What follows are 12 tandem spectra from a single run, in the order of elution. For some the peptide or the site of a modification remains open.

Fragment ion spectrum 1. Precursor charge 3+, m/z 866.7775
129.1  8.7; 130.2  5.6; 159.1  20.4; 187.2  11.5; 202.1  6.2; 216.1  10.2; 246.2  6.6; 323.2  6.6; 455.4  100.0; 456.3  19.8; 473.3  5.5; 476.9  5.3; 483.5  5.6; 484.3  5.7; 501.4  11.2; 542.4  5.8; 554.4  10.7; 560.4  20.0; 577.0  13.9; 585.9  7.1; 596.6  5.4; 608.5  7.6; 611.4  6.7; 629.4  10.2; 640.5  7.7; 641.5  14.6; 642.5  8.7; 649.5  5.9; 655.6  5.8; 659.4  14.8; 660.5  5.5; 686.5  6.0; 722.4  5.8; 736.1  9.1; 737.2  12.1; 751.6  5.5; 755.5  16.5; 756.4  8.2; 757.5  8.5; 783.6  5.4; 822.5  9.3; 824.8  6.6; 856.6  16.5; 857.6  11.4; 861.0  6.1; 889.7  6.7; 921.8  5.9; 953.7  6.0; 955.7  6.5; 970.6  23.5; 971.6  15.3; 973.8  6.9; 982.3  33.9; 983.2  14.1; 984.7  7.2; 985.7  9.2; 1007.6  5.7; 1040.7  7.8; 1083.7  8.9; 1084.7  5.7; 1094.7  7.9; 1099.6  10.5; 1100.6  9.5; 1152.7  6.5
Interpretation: SVSNLQKPTQSISQENTNSVPGGPK with an M+1 precursor (confidence 85%)
Ions assigned: 129.1: y1-H2O, 187.2: b2, 246.2: a3, 455.4: y5, 456.3: y5 isotope, 484.3: b5-NH3, 501.4: b5, 542.4: b10²⁺, 554.4: y6, 585.9: b11²⁺, 611.4: b6-H2O, 629.4: b6, 641.5: y7, 755.5: y8, 756.4: y8 isotope, 757.5: b7, 856.6: y9, 857.6: y9 isotope, 955.7: b9, 970.6: y10, 971.6: y10 isotope, 1083.7: b10, 1084.7: b10 isotope, 1099.6: y11, 1152.7: b11-H2O

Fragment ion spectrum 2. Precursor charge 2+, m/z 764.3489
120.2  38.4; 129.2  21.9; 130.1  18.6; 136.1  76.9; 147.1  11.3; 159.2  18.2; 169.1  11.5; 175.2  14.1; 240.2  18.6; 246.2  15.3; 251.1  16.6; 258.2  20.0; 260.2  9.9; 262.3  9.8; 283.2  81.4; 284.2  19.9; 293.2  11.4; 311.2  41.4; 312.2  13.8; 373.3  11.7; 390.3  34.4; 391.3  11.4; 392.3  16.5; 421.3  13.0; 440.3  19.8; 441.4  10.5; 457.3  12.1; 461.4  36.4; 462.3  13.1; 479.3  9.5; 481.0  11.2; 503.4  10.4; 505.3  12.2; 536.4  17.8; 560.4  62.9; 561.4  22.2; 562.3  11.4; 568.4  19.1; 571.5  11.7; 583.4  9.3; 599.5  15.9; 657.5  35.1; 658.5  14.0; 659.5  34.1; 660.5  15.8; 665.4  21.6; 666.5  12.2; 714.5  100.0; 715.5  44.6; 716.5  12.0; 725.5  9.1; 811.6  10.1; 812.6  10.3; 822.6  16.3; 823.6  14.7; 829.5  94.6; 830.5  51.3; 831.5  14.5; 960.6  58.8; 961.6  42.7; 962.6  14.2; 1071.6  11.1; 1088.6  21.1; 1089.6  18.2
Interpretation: FYEQMN[Deamidated]GPVAGASR (confidence 90%)
Ions assigned: 136.1: Y immonium, 175.2: y1, 262.3: y2, 283.2: a2, 293.2: b2-H2O, 311.2: b2, 390.3: y4, 391.3: y4 isotope, 440.3: b3, 461.4: y5, 462.3: y5 isotope, 481.0: y10²⁺, 560.4: y6, 561.4: y6 isotope, 568.4: b4, 657.5: y7, 658.5: y7 isotope, 714.5: y8, 715.5: y8 isotope, 829.5: y9, 830.5: y9 isotope, 960.6: y10, 961.6: y10 isotope, 1071.6: y11-NH3, 1088.6: y11, 1089.6: y11 isotope

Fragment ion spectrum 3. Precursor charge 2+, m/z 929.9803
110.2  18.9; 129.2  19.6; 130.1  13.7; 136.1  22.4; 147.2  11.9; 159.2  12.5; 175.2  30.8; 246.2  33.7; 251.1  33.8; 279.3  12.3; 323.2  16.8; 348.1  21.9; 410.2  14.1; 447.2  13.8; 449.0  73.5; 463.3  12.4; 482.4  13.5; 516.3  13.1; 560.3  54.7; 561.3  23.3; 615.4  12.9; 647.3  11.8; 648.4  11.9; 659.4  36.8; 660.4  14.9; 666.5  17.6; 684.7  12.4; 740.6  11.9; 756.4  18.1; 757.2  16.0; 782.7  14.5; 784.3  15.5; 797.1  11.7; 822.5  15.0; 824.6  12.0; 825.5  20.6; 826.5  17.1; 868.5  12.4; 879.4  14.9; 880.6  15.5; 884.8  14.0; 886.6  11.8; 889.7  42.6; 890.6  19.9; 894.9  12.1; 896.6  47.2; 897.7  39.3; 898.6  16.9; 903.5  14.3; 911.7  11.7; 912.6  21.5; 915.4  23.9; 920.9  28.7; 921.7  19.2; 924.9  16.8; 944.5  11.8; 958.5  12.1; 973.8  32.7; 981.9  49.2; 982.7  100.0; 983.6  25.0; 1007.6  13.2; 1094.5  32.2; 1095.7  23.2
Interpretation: SMEVLSVTDGGSPVPARR with an M+1 precursor (confidence 90%)
Ions assigned: 175.2: y1, 348.1: b3, 447.2: b4, 449.0: y9²⁺, 482.4: y4-NH3, 560.3: b5, 561.3: b5 isotope, 647.3: b6, 782.7: y7, 822.5: y8-NH3, 896.6: y9, 944.5: b9-H2O

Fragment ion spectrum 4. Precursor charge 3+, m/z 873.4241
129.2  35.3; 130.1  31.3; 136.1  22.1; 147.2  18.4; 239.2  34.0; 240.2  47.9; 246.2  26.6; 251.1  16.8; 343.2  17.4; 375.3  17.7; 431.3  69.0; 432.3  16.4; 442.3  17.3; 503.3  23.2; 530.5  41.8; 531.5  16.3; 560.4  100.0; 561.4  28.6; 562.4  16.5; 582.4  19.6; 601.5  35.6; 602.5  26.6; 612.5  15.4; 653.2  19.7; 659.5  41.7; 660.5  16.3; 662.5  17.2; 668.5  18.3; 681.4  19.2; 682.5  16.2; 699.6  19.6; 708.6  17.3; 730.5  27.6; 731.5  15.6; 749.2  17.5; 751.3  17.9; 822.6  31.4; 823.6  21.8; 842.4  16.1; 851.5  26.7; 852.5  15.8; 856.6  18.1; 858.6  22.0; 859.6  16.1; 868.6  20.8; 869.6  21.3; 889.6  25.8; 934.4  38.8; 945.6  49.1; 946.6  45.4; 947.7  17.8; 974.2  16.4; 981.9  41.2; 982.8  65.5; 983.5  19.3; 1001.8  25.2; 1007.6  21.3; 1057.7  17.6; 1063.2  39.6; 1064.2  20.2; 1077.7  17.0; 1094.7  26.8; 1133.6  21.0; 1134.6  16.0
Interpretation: QKPMN[Deamidated]VGLSETQNGGMSQEAVGNIK (confidence 30%) / QKPMNVGLSETQN[Deamidated]GGMSQEAVGNIK (confidence 25%) / QKPMNVGLSETQNGGMSQEAVGN[Deamidated]IK (confidence 15%) / QKPMNVGLSETQNGGMSQ[Deamidated]EAVGNIK (confidence 10%)
The doubt is over which residue is modified.
Ions assigned (best match): 129.2: y1-H2O or b2²⁺, 147.2: y1, 239.2: b2-H2O, 240.2: b2-NH3, 431.3: y4, 432.3: y4 isotope, 530.5: y5, 531.5: y5 isotope, 582.4: b5-H2O, 601.5: y6, 653.2: y13²⁺, 681.4: b6-H2O, 699.6: b6, 730.5: y7, 731.5: y7 isotope, 851.5: b8-H2O, 858.6: y8, 869.6: b8, 945.6: y9, 1094.7: b21²⁺, 1133.6: y11, 1134.6: y11 isotope

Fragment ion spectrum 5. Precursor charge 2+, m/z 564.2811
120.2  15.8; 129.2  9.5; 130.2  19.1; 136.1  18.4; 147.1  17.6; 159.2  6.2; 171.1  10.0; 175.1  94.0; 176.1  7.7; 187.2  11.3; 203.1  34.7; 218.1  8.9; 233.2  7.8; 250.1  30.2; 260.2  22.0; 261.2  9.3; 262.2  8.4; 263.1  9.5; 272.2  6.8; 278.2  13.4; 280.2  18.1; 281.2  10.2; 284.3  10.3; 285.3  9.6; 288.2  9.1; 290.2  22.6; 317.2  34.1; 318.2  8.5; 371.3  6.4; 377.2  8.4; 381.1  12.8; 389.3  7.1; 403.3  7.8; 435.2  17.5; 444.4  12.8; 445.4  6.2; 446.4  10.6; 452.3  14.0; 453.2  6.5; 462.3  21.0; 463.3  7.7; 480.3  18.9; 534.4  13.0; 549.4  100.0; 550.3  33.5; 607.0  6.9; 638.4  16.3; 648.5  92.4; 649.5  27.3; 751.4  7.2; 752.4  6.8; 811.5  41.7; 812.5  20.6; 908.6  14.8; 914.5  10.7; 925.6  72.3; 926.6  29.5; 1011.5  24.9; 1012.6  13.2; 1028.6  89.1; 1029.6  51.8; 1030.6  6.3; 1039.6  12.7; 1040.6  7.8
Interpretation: VCNYVSW[+15.9949]IK (confidence 40%)
Ions assigned: 129.2: y1-H2O, 130.2: y1-NH3, 136.1: Y immonium, 147.1: y1, 175.1: a2, 203.1: b2, 260.2: y2, 317.2: b3, 444.4: y3-H2O, 452.3: a4, 462.3: y3, 480.3: b4, 549.4: y4, 550.3: y4 isotope, 638.4: a6, 648.5: y5, 649.5: y5 isotope, 811.5: y6, 812.5: y6 isotope, 908.6: y7-NH3, 925.6: y7, 926.6: y7 isotope, 1011.5: y8-NH3, 1012.6: y8-NH3 isotope, 1028.6: y8, 1029.6: y8 isotope

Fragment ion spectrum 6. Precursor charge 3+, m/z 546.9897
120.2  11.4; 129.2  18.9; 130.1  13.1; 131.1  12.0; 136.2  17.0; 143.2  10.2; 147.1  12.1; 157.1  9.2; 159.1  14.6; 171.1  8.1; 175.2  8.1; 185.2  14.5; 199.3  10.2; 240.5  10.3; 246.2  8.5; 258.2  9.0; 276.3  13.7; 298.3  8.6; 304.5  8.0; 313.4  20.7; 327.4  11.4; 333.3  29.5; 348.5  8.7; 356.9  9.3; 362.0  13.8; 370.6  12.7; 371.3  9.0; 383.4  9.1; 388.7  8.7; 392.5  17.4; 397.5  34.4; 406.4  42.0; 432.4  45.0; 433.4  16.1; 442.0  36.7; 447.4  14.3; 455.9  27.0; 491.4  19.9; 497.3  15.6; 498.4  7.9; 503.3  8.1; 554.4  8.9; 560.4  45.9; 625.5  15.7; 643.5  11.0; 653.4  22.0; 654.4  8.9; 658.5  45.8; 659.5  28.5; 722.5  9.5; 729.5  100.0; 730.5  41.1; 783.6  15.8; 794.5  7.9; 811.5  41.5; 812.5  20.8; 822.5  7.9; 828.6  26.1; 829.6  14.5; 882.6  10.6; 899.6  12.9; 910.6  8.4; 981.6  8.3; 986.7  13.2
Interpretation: KRPN[Deamidated]GVSAVALLVGEK (confidence 90%)
Ions assigned: 129.2: y1-H2O, 143.2: b2²⁺, 147.1: y1, 276.3: y2, 327.4: b6²⁺, 333.3: y3, 397.5: b8-H2O²⁺, 406.4: b8²⁺, 432.4: y4, 433.4: y4 isotope, 455.9: b9²⁺, 491.4: b10²⁺, 497.3: b4, 554.4: b5, 625.5: a6, 653.4: b6, 654.4: b6 isotope, 658.5: y6, 729.5: y7, 730.5: y7 isotope, 794.5: b8-NH3, 811.5: b8, 812.5: b8 isotope, 828.6: y8, 829.6: y8 isotope, 882.6: y9-NH3 or a9, 899.6: y9, 910.6: b9, 981.6: b10, 986.7: y10

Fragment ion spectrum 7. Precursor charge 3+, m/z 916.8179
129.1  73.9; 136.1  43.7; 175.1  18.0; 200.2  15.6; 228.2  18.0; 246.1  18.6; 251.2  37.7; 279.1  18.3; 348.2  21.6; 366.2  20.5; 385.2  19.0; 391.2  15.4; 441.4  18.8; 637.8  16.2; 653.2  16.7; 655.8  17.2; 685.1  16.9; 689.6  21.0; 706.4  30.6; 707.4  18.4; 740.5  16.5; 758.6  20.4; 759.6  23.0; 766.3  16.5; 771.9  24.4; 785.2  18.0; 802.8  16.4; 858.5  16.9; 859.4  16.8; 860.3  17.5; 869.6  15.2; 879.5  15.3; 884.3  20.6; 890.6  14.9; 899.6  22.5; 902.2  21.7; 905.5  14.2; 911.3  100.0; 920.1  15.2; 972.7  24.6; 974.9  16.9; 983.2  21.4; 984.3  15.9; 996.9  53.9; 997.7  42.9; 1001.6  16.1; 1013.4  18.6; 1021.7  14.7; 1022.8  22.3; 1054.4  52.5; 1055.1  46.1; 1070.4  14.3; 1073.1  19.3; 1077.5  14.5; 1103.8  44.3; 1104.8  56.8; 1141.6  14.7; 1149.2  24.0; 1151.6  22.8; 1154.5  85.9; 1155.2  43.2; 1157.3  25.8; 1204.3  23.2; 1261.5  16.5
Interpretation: KVNVTVDYIRPASPATETVPAFSER with an M+1 precursor (confidence 85%)
Ions assigned: 136.1: Y immonium, 175.1: y1, 200.2: a2, 228.2: b2, 391.2: y3, 441.4: b4, 653.2: y12²⁺, 706.4: y6, 707.4: y6 isotope, 858.5: y16²⁺ or b24³⁺, 996.9: y18²⁺, 1021.7: b19²⁺, 1054.4: y19²⁺, 1070.4: b20²⁺, 1103.8: y20²⁺, 1154.5: y21²⁺

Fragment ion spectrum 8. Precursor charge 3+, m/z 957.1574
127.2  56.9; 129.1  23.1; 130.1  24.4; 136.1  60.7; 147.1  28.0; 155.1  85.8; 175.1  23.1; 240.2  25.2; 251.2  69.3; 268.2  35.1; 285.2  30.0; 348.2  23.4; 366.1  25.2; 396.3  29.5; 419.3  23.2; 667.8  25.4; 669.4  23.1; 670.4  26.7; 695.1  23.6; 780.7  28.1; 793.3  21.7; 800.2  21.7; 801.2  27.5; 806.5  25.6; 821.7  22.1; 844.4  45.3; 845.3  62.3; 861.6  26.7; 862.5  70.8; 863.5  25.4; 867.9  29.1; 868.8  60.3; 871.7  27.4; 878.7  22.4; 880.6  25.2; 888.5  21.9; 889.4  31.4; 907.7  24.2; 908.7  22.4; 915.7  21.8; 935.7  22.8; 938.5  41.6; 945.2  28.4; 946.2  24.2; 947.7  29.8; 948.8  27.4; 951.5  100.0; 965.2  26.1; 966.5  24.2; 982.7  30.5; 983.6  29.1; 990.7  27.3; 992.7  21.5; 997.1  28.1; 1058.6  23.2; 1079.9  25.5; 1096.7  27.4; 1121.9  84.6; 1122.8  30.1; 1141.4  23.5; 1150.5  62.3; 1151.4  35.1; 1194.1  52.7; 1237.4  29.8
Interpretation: GPIQSSGPTIQ[Deamidated]DYLNRPRPTWEEVK (confidence 40%) / GPIQSSGPTIQDYLN[Deamidated]RPRPTWEEVK (confidence 35%)
The doubt is over which residue is modified.
Ions assigned (best match): 127.2: a2, 129.1: y1-H2O, 130.1: y1-NH3, 136.1: Y immonium, 147.1: y1, 155.1: b2, 240.2: a3, 268.2: b3, 396.3: b4, 844.4: y13²⁺, 888.5: y7, 938.5: b10, 951.5: p-H2O³⁺, 966.5: y15²⁺, 982.7: b18-H2O²⁺, 1121.9: y18²⁺, 1141.4: y9, 1150.5: y19²⁺, 1194.1: y20²⁺

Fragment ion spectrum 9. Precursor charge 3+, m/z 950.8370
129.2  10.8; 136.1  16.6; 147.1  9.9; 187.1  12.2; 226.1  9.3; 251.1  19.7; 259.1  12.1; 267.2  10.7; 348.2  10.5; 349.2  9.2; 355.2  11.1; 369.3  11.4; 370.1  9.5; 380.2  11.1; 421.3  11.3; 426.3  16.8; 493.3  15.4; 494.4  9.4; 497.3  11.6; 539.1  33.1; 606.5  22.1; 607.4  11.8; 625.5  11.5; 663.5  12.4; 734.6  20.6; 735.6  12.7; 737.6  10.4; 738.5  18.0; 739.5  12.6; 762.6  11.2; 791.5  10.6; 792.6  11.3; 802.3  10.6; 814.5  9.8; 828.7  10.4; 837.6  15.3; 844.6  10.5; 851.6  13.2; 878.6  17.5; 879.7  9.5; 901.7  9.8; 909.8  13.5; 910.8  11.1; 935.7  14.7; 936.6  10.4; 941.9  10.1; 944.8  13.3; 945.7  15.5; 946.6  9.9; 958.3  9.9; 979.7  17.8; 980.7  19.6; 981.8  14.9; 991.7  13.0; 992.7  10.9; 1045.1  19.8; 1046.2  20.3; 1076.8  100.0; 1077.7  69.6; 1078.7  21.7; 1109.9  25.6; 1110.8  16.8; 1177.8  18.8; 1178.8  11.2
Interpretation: HELLLGAGSGPGAGQQQATPGALLQAGPPR with an M+1 precursor (confidence 50%) / HELLLGAGSGPGAGQQ[Deamidated]QATPGALLQAGPPR (confidence 15%) / HELLLGAGSGPGAGQ[Deamidated]QQATPGALLQAGPPR (confidence 10%) / HELLLGAGSGPGAGQQQ[Deamidated]ATPGALLQAGPPR (confidence 10%)
Ions assigned (best match): 267.2: b2, 369.3: y3, 380.2: b3, 426.3: y4, 493.3: b4, 497.3: y5, 539.1: y11²⁺, 606.5: b5, 625.5: y6, 663.5: b6, 734.6: b7, 735.6: b7 isotope, 737.6: b16²⁺, 738.5: y7, 791.5: b8, 792.6: b17-H2O²⁺, 851.6: y8, 878.6: b9 or b19-H2O²⁺, 909.8: y19²⁺, 935.7: b10, 936.6: b10 isotope, 944.8: p-H2O³⁺, 958.3: y20²⁺, 979.7: y10, 1076.8: y11, 1077.7: y11 isotope, 1177.8: y12, 1178.8: y12 isotope

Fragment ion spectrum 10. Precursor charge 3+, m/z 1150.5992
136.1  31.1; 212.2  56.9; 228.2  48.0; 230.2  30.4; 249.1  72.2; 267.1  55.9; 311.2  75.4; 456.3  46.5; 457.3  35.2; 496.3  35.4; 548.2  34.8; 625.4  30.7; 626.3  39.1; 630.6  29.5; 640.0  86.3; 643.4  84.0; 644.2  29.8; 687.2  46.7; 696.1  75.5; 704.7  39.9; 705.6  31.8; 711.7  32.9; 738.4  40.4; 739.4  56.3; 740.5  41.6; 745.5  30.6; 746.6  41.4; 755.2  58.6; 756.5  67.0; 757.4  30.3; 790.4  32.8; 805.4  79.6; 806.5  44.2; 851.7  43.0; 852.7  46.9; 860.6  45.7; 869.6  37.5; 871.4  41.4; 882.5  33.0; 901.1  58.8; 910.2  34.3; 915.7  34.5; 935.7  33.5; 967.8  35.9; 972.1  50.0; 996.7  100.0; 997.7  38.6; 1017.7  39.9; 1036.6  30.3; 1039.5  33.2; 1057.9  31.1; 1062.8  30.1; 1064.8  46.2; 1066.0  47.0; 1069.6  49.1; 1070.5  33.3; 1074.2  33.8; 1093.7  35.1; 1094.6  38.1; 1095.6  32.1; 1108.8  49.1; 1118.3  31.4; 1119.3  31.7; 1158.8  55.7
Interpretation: unknown

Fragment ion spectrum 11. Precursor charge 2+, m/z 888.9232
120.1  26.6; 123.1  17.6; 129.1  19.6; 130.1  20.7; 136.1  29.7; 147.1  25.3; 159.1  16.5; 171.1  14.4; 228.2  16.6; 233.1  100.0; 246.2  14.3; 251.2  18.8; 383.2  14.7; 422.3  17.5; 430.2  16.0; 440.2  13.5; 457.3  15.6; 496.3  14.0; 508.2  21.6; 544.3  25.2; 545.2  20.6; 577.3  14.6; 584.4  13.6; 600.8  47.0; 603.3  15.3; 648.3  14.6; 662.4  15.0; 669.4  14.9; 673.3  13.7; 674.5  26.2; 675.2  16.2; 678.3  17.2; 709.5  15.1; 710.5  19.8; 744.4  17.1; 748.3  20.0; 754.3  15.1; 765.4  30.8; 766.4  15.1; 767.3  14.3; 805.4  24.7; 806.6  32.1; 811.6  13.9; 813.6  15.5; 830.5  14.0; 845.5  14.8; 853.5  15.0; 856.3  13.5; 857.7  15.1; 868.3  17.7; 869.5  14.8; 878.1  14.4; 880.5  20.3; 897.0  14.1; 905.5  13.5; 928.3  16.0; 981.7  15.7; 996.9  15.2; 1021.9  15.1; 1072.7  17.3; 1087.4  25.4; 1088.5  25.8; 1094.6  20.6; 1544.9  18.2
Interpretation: NLNPNDSIVVNSCQMK with an M+1 precursor (confidence 25%) / KFGYVDFESAEDLEK (confidence 5%)
Ions assigned (best match): 129.1: y1-H2O, 130.1: y1-NH3, 147.1: y1, 228.2: b2, 422.3: b4-NH3, 669.4: y12²⁺, 710.5: y6, 868.3: b8

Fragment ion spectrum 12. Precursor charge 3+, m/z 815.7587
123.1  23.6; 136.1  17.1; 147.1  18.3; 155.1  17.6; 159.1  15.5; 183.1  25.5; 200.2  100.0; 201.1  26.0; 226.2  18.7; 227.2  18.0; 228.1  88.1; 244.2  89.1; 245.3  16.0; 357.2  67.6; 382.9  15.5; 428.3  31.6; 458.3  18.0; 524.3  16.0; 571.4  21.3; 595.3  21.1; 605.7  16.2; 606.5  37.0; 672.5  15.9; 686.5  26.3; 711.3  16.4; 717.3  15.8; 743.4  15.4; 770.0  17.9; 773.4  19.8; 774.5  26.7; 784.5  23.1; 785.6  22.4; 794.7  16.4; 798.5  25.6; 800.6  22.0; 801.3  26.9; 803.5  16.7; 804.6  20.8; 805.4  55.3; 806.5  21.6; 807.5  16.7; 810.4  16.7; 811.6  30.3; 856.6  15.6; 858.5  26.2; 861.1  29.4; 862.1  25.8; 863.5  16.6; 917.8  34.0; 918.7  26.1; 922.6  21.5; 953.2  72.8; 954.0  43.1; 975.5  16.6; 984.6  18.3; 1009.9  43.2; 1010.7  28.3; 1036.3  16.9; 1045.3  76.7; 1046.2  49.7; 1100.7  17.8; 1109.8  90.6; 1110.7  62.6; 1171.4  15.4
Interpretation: NLEALALDLMEPEQAVDLTLPK + a sodium ion in place of a proton (+21.982 Da) (site open) (confidence 90%)
Ions assigned: 147.1: y1, 200.2: a2, 226.2: y2-H2O, 228.1: b2, 244.2: y2, 357.2: y3 or b3, 428.3: b4, 458.3: y4, 524.3: b5-NH3, 571.4: y5, 595.3: b6-NH3, 686.5: y6, 856.6: y8, 861.1: y15²⁺, 917.8: y16²⁺, 953.2: y17²⁺, 975.5: b9, 984.6: y9, 1009.9: y18²⁺, 1045.3: y19²⁺ or b19²⁺, 1100.7: y20-H2O²⁺, 1109.8: y20²⁺

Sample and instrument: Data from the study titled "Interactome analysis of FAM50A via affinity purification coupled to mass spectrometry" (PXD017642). Derived from Homo sapiens. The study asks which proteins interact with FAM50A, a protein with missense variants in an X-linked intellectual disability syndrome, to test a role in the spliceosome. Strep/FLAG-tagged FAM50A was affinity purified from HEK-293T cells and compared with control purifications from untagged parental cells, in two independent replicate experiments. The sample: strain: HEK-293T/17; material: cells, whole-cell extract; extract: streptavidin affinity purification, on-bead tryptic digest. Peptides were produced with trypsin as the protease. The spectra come from Orbitrap Fusion, and fragmentation was by HCD. Expect fragment mass errors of up to 0.5 m/z.